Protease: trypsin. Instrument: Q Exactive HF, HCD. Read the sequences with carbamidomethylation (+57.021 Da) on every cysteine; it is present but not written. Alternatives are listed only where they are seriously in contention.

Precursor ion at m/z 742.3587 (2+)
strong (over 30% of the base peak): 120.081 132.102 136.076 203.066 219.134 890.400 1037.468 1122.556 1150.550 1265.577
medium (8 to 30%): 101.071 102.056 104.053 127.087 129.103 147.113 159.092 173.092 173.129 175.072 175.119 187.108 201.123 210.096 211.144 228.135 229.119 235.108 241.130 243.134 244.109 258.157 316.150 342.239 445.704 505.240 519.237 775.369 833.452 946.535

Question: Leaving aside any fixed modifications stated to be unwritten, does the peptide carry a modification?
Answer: No, there is none to report.

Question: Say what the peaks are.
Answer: 132.102 [y1 +L] | 219.134 [y2 +S] | 258.157 [b2 +TR] | 775.369 [b7] | 890.400 [b8 +D] | 445.704 [b8 2+] | 1037.468 [b9 +F] | 519.237 [b9 2+] | 1150.550 [b10 +I] | 1265.577 [b11 +D] | 201.123 [y2-H2O] | 316.150 [y3-H2O] | 241.130 [b2-NH3] | 1122.556 [a10] | 175.072 [internal-DS-CO] | 203.066 [internal-DS] | 229.119 [internal-ID] | 102.056 [imm. E] | 120.081 [imm. F]

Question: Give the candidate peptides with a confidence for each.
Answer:
* TRPFGSEDFIDSL: 99%

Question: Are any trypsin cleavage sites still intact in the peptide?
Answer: No, none.

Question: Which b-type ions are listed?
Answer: b2, b7, b8, b9, b10 and b11.